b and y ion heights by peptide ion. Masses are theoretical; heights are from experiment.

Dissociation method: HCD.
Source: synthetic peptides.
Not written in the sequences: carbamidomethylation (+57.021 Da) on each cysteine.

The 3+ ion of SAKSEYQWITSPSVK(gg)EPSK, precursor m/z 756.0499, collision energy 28
<pre>
[147.113] 8 "y1"
[159.076] 6 "b2"
[331.198] 20 "y3"
[397.688] 7 "b7^2+"
[401.227] 4 "y6^2+"
[460.240] 6 "y4"
[490.727] 20 "b8^2+"
[493.269] 78 "y8^2+"
[503.246] 7 "b5"
[536.785] 17 "y9^2+"
[547.269] 6 "b9^2+"
[597.793] 21 "b10^2+"
[666.309] 13 "b6"
[702.378] 20 "y5"
[794.368] 70 "b7"
[801.446] 7 "y6"
[888.479] 19 "y7"
[968.476] 6 "b16^2+"
[980.447] 69 "b8"
[985.531] 100 "y8"
[1054.537] 8 "y17^2+"
[1072.563] 43 "y9"
[1093.531] 18 "b9"
[1173.611] 82 "y10"
[1194.579] 9 "b10"
[1281.611] 8 "b11"
[1286.695] 8 "y11"
</pre>

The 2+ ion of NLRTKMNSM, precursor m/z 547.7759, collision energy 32
<pre>
[150.058] 54 "y1"
[228.134] 18 "b2"
[237.090] 98 "y2"
[351.133] 23 "y3"
[372.713] 20 "b6^2+"
[384.235] 49 "b3"
[429.734] 58 "b7^2+"
[473.250] 54 "b8^2+"
[482.174] 9 "y4"
[485.283] 27 "b4"
[490.754] 10 "y8^2+"
[613.378] 100 "b5"
[711.316] 16 "y6"
[744.419] 99 "b6"
[858.461] 69 "b7"
[867.418] 33 "y7"
[945.493] 8 "b8"
</pre>

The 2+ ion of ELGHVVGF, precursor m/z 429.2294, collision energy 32
<pre>
[166.086] 100 "y1"
[223.108] 56 "y2"
[308.166] 9 "y6^2+"
[437.214] 17 "b4"
[536.283] 15 "b5"
[615.325] 4 "y6"
[635.351] 3 "b6"
[692.373] 3 "b7"
</pre>

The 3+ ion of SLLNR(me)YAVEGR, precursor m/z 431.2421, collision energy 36
<pre>
[175.119] 14 "y1"
[201.123] 17 "b2"
[232.140] 43 "y2"
[361.183] 11 "y3"
[381.219] 2 "b6^2+"
[432.738] 4 "y7^2+"
[460.251] 14 "y4"
[489.759] 28 "y8^2+"
[531.289] 20 "y5"
[546.301] 100 "y9^2+"
[598.367] 2 "b5"
[602.844] 6 "y10^2+"
[694.352] 27 "y6"
[832.468] 10 "b7"
</pre>

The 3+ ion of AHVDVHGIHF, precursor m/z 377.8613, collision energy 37
<pre>
[166.086] 74 "y1"
[208.618] 5 "y3^2+"
[209.103] 100 "b2"
[303.145] 67 "y2"
[305.658] 32 "y5^2+"
[308.172] 70 "b3"
[330.167] 21 "b6^2+"
[358.677] 8 "b7^2+"
[416.229] 5 "y3"
[423.199] 42 "b4"
[462.240] 22 "y8^2+"
[473.251] 24 "y4"
[522.267] 27 "b5"
[610.310] 14 "y5"
[659.326] 6 "b6"
[716.347] 8 "b7"
</pre>

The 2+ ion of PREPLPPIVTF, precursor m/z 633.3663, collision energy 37
<pre>
[166.086] 38 "y1"
[254.161] 8 "b2"
[267.134] 59 "y2"
[297.174] 7 "b5^2+"
[345.700] 82 "b6^2+"
[383.204] 8 "b3"
[394.227] 100 "b7^2+"
[450.769] 12 "b8^2+"
[480.257] 6 "b4"
[500.303] 2 "b9^2+"
[593.341] 90 "b5"
[673.392] 11 "y6"
[690.393] 19 "b6"
[787.446] 4 "b7"
[900.530] 72 "b8"
[999.599] 22 "b9"
[1100.646] 1 "b10"
</pre>

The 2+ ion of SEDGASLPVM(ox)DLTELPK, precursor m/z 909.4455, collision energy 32
<pre>
[147.113] 2 "y1"
[217.082] 11 "b2"
[244.166] 21 "y2"
[332.109] 8 "b3"
[357.250] 7 "y3"
[389.130] 7 "b4"
[460.167] 8 "b5"
[486.292] 4 "y4"
[547.199] 7 "b6"
[579.807] 22 "y10^2+"
[587.340] 7 "y5"
[636.349] 5 "y11^2+"
[660.284] 4 "b7"
[700.424] 6 "y6"
[815.451] 5 "y7"
[962.486] 7 "y8"
[1061.555] 4 "y9"
[1158.608] 100 "y10"
[1271.692] 11 "y11"
[1358.724] 16 "y12"
</pre>

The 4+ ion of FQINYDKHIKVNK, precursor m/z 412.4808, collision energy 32
<pre>
[147.113] 55 "y1"
[244.663] 4 "y4^2+"
[246.826] 3 "y6^3+"
[261.156] 100 "y2"
[276.134] 95 "b2"
[289.524] 1 "y7^3+"
[301.205] 14 "y5^2+"
[327.866] 1 "y8^3+"
[360.224] 77 "y3"
[369.735] 54 "y6^2+"
[382.221] 10 "y9^3+"
[389.218] 8 "b3"
[420.235] 14 "y10^3+"
[433.782] 46 "y7^2+"
[457.930] 11 "y11^3+"
[488.319] 67 "y4"
[491.296] 48 "y8^2+"
[503.261] 6 "b4"
[572.827] 60 "y9^2+"
[601.403] 40 "y5"
[629.849] 77 "y10^2+"
[644.346] 10 "b10^2+"
[686.391] 4 "y11^2+"
[738.462] 45 "y6"
[781.352] 2 "b6"
[866.557] 6 "y7"
</pre>

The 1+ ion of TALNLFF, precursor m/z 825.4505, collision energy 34
<pre>
[166.086] 5 "y1"
[173.092] 59 "b2"
[286.176] 46 "b3"
[313.155] 32 "y2"
[400.219] 100 "b4"
[513.303] 76 "b5"
[660.372] 12 "b6"
</pre>